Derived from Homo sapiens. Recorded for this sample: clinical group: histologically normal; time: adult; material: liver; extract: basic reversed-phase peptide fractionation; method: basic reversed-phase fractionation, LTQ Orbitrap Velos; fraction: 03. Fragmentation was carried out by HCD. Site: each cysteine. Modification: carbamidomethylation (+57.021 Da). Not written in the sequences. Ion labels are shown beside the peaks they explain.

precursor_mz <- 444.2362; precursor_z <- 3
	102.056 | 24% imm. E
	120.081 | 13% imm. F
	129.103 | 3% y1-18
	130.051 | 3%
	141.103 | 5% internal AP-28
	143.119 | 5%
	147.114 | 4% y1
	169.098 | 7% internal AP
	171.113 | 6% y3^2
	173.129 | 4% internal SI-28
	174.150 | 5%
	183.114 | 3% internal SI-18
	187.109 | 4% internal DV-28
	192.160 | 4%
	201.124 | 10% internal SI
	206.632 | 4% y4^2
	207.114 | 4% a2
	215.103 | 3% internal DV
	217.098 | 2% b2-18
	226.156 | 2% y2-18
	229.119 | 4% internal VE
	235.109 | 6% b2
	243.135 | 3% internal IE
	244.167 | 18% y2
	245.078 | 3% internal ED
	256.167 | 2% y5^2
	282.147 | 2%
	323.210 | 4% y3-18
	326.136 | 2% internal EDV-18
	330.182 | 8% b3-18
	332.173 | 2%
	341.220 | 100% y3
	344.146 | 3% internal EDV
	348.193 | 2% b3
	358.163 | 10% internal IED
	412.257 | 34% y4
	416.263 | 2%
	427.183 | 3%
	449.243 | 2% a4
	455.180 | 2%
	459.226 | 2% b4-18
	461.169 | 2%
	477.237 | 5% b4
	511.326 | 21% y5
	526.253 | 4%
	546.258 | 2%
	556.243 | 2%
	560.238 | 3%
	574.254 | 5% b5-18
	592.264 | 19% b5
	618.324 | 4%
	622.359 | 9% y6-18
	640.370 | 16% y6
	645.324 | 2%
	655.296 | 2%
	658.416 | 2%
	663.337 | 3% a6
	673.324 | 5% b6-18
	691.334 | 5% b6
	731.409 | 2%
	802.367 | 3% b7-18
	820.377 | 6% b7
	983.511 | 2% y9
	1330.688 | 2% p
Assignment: FSIEDVEVAPPK (prob. 99%)
Modified residues: none | Formula: C61H95N13O20 | Monoisotopic mass: 1329.6816 Da | Bonds covered: 10 of 11